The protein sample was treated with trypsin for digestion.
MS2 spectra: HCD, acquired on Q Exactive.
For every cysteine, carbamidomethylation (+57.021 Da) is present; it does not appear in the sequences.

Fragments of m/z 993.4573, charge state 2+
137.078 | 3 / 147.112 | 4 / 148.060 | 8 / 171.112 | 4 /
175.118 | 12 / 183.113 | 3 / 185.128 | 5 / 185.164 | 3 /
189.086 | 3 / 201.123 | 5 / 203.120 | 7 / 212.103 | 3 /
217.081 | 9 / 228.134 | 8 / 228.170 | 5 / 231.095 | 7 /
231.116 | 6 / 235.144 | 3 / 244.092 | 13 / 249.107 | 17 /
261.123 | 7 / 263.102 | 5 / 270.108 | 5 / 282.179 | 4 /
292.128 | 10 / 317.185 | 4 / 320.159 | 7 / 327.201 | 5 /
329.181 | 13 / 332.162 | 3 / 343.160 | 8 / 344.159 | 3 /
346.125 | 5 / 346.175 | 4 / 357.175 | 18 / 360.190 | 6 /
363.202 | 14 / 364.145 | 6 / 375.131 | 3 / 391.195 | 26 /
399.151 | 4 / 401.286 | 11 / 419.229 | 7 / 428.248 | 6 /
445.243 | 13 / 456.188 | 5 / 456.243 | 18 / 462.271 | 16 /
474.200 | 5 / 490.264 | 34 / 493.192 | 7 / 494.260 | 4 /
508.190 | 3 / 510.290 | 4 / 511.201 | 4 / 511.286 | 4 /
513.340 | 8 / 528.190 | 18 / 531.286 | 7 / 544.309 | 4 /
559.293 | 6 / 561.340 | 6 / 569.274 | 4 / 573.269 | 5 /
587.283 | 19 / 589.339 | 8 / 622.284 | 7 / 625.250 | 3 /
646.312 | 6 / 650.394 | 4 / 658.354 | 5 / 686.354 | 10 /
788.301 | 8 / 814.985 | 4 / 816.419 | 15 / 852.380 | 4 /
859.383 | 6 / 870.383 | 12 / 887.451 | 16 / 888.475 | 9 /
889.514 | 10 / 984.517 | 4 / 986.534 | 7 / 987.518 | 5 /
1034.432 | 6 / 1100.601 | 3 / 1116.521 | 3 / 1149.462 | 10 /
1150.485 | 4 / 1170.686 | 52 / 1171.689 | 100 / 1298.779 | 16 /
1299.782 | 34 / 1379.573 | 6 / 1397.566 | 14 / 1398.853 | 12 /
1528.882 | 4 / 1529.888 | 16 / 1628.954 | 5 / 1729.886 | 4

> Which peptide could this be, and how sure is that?
VAGYVVPGDEEPYVFDTE (99%)

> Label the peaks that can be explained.
mz,ion
148.06,y1
249.11,y2
511.20,y4
870.38,y7
1397.57,y12
171.11,b2
228.13,b3
391.20,b4
490.26,b5
1116.52,b11
231.10,y2-18
346.13,y3-18
493.19,y4-18
852.38,y7-18
363.20,a4
462.27,a5

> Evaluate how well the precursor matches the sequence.
Taking 993.4544 as the calculated m/z, the error equals +2.9 ppm.

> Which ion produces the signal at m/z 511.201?
Assignment for m/z 511.201: y4, i.e. the last 4 residues (FDTE), charge 1+.